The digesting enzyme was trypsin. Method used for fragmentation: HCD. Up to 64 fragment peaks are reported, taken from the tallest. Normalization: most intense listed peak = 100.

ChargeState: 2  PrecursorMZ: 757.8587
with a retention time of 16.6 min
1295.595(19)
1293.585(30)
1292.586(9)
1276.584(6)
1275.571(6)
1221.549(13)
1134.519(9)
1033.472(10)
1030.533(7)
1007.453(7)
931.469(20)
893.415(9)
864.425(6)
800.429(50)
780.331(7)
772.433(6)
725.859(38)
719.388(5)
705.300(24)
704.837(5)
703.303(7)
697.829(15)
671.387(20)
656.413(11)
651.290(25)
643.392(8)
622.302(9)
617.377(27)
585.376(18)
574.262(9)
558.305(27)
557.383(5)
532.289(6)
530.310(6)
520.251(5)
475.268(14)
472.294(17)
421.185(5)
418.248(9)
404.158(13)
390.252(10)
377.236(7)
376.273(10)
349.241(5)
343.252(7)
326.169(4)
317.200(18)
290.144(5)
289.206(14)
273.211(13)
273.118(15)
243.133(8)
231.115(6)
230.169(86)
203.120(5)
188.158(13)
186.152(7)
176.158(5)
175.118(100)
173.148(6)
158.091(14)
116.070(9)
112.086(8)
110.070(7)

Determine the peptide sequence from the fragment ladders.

The 2+ precursor ion, m/z 757.8587, has neutral mass 1513.703 Da.

The y series is read from the C-terminus and starts from water plus a proton (19.018):
y1 175.118: +156.100 = R
y2 290.144: +115.026 = D
y3 421.185: +131.041 = M
y4 520.251: +99.066 = V
y5 651.290: +131.039 = M
y6 780.331: +129.041 = E
y7 893.415: +113.084 = L/I
Last y ion to whole peptide (MH+): 621.30 = a gap, left open

b ladder as read from the N-terminus, with a proton (1.007) as the base:
b1 317.200: +316.193 = S with the terminal +229.16
b2 418.248: +101.048 = T
b3 475.268: +57.020 = G
b4 622.302: +147.034 = M(+15.99)
b6 864.425: +242.123 = possibly E + L/I (order not shown)

The peptide assignment is [TMT6plex]-STGM[Oxidation]IEMVMDR, for which the calculated mass is 1513.714 Da. Note that the steps do not separate L from I.

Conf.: high
Peak annotations: 175.118 [y1] | 290.144 [y2] | 421.185 [y3] | 520.251 [y4] | 651.290 [y5] | 780.331 [y6] | 893.415 [y7] | 317.200 [b1] | 418.248 [b2] | 475.268 [b3] | 622.302 [b4] | 864.425 [b6] | 158.091 [y1-17] | 273.118 [y2-17] | 404.158 [y3-17] | 1033.472 [y9-64] | 1134.519 [y10-64] | 558.305 [b4-64] | 671.387 [b5-64] | 800.429 [b6-64] | 931.469 [b7-64] | 1030.533 [b8-64] | 289.206 [a1] | 390.252 [a2] | 725.859 [precursor-64^2+] | 112.086 [imm(R-17)] | 230.169 [tag ion]